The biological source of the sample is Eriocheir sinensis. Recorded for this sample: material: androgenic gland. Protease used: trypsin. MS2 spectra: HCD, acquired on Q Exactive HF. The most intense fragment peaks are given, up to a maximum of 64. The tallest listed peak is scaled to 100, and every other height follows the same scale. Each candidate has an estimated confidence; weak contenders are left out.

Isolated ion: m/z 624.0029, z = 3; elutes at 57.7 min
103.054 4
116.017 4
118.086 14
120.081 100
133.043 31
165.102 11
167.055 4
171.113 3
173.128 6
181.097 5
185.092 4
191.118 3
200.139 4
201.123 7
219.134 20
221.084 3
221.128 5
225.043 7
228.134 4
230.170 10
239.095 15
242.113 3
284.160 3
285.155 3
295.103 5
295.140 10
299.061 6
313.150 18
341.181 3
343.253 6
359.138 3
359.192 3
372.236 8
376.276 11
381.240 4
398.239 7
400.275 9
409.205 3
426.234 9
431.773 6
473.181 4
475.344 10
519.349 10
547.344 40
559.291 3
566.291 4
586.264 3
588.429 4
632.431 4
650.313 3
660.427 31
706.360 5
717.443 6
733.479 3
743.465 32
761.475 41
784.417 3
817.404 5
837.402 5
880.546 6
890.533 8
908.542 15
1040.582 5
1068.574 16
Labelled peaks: y1 at 118.09; immonium F at 120.08; immonium C(cam) at 133.04; LG internal at 171.11; NL-CO internal at 200.14; y2-H2O at 201.12; y2 at 219.13; NL internal at 228.13; cleaved tag at 230.17; NLG internal at 285.16; PTN-H2O internal at 295.14; PTN internal at 313.15; b1 at 343.25; C[Carbamidomethyl]PT internal at 359.14; y4-H2O at 359.19; b2 at 400.28; PTNL internal at 426.23; C[Carbamidomethyl]PTN internal at 473.18; a3 at 519.35; b3 at 547.34; a4 at 632.43; b4 at 660.43; a5 at 733.48; b5-H2O at 743.47; b5 at 761.48; y8-H2O at 784.42; a6 at 880.55; b6-H2O at 890.53; b6 at 908.54; a7 at 1040.58; b7 at 1068.57
Sequence: [TMT6plex]-LGFLTFC[Carbamidomethyl]PTNLGTTV - 99%
Formula: C83[13C]4H137N18[15N]O24S | Calculated monoisotopic mass: 1868.9909 Da | Matched intensity: 73% | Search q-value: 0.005 | Source protein: Arginine kinase (Q9NH48) | Precursor neutral mass: 1868.987 Da | Order not fixed by the main ion series: P8-T13